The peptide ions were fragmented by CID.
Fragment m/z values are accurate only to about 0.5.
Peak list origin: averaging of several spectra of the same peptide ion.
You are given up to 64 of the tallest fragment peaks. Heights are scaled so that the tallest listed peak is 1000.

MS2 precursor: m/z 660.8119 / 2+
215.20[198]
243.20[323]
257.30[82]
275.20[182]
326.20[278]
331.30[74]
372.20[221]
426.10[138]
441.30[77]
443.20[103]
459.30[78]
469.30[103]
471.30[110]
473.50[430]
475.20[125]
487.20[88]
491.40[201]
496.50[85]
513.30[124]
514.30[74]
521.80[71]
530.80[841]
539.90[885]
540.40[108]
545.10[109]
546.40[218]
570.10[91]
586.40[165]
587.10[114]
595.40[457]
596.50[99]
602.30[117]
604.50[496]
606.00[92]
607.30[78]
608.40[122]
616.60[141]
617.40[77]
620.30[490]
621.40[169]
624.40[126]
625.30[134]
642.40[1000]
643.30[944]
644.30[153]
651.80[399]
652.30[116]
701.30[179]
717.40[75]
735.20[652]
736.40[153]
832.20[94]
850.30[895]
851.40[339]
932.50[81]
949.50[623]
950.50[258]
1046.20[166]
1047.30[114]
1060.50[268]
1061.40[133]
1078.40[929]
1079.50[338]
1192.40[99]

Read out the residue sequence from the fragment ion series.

The precursor, m/z 660.8119 with charge state 2+, has neutral mass 1319.609 Da.

Reading the y ions from the C-terminus, with water plus a proton (19.018) as the start:
y2 275.20: +256.18 = a mass that would fit K/Q + K/Q
y4 491.40: +216.20 = a mass that would fit C + L/I, or D + T, or E + S
y5 620.30: +128.90 = E
y6 735.20: +114.90 = D
y7 850.30: +115.10 = D
y8 949.50: +99.20 = V
y9 1078.40: +128.90 = E
Last y ion to whole peptide (MH+): 242.22 = a mass that would fit E + L/I, or K/Q + N

b ions read from the N-terminal end; the starting point is a proton (1.007):
b2 243.20: +242.19 = a mass that would fit E + L/I, or K/Q + N
b3 372.20: +129.00 = E
b4 471.30: +99.10 = V
b5 586.40: +115.10 = D
b6 701.30: +114.90 = D

Putting the steps together: (242.19 Da)EVDDE(216.20 Da)(256.18 Da). This is not a full sequence.

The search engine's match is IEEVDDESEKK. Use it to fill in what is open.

242.19 = IE (calculated 242.127)
216.20 = SE (calculated 216.075)
256.18 = KK (calculated 256.190)
The peptide's calculated mass is 1319.609 Da.

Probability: 99%
Peak annotations: {"215.20": "a2", "243.20": "b2", "257.30": "y2-H2O", "275.20": "y2", "372.20": "b3", "443.20": "a4", "471.30": "b4", "475.20": "y8^2+", "491.40": "y4", "539.90": "y9^2+", "586.40": "b5", "602.30": "y5-H2O", "604.50": "y10^2+", "620.30": "y5", "621.40": "y5 isotope", "651.80": "p-H2O^2+", "701.30": "b6", "717.40": "y6-H2O", "735.20": "y6", "850.30": "y7", "851.40": "y7 isotope", "932.50": "y8-NH3", "949.50": "y8", "950.50": "y8 isotope", "1060.50": "y9-H2O", "1061.40": "y9-H2O isotope", "1078.40": "y9", "1079.50": "y9 isotope"}